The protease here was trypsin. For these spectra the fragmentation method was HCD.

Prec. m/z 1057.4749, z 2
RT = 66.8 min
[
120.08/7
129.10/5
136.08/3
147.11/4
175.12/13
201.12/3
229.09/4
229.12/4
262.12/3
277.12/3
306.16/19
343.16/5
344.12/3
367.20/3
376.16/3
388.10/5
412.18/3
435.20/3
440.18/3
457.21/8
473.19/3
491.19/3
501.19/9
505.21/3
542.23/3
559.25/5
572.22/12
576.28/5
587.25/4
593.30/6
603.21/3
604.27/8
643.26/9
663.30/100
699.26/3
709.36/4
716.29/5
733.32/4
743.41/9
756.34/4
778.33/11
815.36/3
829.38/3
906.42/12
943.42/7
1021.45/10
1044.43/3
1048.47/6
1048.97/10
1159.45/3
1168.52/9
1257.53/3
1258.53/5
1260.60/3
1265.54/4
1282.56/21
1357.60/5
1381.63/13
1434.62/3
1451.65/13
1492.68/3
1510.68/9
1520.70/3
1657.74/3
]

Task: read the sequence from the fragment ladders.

In neutral form, the 2+ precursor at m/z 1057.4749 has a mass of 2112.935 Da.

From the C-terminus, the y series, with water plus one proton (19.018) as its origin:
y1 175.12: +156.10 = R
y2 306.16: +131.04 = M
y3 435.20: +129.04 = E
y5 663.30: +228.10 = perhaps D + L/I, or E + V, or M + P, or N + N (order unknown)
y6 778.33: +115.03 = D
y7 906.42: +128.09 = K
y8 1021.45: +115.03 = D
y9 1168.52: +147.07 = F
y10 1282.56: +114.04 = N
y11 1381.63: +99.07 = V
y12 1510.68: +129.05 = E
y13 1657.74: +147.06 = F
From the final y ion to the whole peptide (MH+): 456.20 = unidentified residues

In the b series, reading runs from the N-terminus and begins at a proton (1.007):
b2 229.12: +228.11 = perhaps D + L/I, or E + V, or M + P (order unknown)
b3 343.16: +114.04 = N
b4 457.21: +114.05 = N
b5 604.27: +147.06 = F
b6 733.32: +129.05 = E
b? 1451.65: +718.33 = unidentified residues

Reading, N- to C-terminus: {228.11}NNFEVNFDKD{228.10}EMR (unresolved stretches are given as masses).

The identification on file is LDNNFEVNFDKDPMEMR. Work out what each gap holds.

228.11: LD, 228.111 by calculation
228.10: PM, 228.093 by calculation
Whole peptide: calculated 2112.924 Da, measured 2112.935.

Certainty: 99%
Peak labels:
imm(F)	120.08
y1	175.12
a2	201.12
internal NN	229.09
b2	229.12
internal NF	262.12
internal FE	277.12
y2	306.16
b3	343.16
internal DNN	344.12
internal NNF	376.16
y3	435.20
b4-NH3	440.18
b4	457.21
internal DNNF	491.19
internal NNFE	505.21
a5	576.28
b5-NH3	587.25
b5	604.27
y5	663.30
b6-NH3	716.29
b6	733.32
y6	778.33
b7-NH3	815.36
y13^2	829.38
y7	906.42
y15^2	943.42
y8	1021.45
precursor-H2O^2	1048.47
precursor-NH3^2	1048.97
y9	1168.52
y10-NH3	1265.54
y10	1282.56
y11	1381.63
b12-NH3	1434.62
b12	1451.65
y12	1510.68
y13	1657.74